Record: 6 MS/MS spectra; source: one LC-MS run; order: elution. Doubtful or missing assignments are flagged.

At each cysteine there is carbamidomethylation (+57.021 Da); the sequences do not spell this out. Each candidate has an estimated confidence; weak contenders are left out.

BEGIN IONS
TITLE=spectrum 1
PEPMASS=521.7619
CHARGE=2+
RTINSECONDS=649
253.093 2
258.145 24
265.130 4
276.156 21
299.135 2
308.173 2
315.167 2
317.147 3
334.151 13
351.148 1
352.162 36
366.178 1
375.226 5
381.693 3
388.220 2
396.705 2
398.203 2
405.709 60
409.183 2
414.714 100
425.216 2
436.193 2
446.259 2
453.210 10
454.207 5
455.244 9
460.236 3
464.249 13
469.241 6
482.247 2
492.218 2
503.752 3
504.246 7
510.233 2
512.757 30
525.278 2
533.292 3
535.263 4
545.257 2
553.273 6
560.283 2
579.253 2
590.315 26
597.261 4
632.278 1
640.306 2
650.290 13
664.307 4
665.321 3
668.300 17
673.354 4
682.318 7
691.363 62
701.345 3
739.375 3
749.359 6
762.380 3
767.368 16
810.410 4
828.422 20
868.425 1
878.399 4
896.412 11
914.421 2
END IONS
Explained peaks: none
Putative IDs: no reliable match

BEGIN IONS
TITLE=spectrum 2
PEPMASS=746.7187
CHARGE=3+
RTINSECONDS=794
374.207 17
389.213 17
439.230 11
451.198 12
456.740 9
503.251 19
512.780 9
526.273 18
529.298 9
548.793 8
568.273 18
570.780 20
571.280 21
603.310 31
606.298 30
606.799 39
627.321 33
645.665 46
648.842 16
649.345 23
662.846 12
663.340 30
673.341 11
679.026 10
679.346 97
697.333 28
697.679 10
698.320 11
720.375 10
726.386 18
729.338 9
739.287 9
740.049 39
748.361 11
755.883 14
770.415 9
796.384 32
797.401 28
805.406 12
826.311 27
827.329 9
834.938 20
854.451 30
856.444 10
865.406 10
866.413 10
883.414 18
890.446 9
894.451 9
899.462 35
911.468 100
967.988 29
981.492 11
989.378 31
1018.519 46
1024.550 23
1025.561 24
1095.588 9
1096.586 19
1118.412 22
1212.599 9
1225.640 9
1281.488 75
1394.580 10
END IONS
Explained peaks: none
Putative IDs: not identified
Seems to contain ions of: TVTHEEVSKEALGGAVTHNQK/3 at m/z 745.72, with 389.213 = y3, 439.230 = b4, 526.273 = y4, 568.273 = b5, 627.321 = y5, 726.386 = y6, 796.384 = b7, 854.451 = y8, 883.414 = b8, 911.468 = y9, 1024.550 = y10, 1095.588 = y11

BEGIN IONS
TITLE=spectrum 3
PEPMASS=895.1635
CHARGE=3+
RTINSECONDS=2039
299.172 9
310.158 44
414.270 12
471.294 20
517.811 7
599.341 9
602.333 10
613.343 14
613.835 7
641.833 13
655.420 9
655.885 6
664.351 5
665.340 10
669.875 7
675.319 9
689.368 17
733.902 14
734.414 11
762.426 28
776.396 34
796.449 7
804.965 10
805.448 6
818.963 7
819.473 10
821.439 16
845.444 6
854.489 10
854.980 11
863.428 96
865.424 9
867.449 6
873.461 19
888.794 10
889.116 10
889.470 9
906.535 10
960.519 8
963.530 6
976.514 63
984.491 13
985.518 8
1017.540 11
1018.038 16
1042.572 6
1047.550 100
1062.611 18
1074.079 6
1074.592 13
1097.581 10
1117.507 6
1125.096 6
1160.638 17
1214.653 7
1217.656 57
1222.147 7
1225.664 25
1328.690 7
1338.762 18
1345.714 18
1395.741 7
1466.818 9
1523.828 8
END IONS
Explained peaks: none
Putative IDs: unassigned

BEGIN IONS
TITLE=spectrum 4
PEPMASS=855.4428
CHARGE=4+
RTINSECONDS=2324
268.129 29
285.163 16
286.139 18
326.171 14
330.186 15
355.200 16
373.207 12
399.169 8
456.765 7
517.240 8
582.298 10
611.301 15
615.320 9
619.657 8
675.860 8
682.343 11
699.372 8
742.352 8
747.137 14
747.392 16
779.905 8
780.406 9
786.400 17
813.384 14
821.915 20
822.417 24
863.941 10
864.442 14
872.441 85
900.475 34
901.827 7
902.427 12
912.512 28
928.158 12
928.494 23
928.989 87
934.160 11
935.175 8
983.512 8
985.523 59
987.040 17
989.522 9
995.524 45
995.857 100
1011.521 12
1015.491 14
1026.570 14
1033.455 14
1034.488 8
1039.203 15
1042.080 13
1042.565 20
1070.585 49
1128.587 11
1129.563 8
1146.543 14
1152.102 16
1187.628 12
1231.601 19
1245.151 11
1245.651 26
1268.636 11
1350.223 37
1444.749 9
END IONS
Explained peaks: none
Putative IDs: no reliable match

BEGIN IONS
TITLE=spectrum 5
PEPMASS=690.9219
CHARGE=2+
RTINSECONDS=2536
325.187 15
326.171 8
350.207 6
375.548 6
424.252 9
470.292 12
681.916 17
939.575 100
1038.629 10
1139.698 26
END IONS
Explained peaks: 939.575 = y8, 470.292 = y8++, 1038.629 = y9, 1139.698 = y10, 325.187 = b3-H2O, 326.171 = b3-NH3, 424.252 = b4-H2O, 681.916 = precursor-H2O++
Putative IDs:
  QLTVPWLLALAR (prob. 90%)
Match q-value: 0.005
Order not fixed by the main ion series: Q1-L2, P5-R12

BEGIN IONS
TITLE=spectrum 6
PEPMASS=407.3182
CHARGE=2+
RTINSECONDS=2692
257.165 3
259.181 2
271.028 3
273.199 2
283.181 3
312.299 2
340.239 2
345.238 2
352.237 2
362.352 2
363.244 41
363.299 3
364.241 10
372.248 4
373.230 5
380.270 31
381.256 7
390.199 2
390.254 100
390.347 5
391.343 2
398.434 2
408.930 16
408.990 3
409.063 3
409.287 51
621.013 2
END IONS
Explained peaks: none
Putative IDs: unidentified

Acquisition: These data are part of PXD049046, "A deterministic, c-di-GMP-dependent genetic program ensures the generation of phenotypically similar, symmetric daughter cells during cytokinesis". Sample source (organism): Myxococcus xanthus. The study asks how the diguanylate cyclase DmxA is recruited to the cell division site in Myxococcus xanthus and how its cytokinesis-timed c-di-GMP burst yields phenotypically similar daughter cells. Proximity labelling with miniTurbo-tagged baits (DmxA, FtsK) versus an sfGFP-miniTurbo control was used in cephalexin-treated cells to find divisome partners. Sample details: material: cells; treatment: biotin 100 µM and cephalexin 35 µg/ml; time: 4 h; medium: 1% CTT liquid medium; extract: streptavidin enrichment of biotinylated proteins, on-bead tryptic digest. Digested with trypsin. Instrument: Orbitrap Exploris 480; fragmentation: HCD.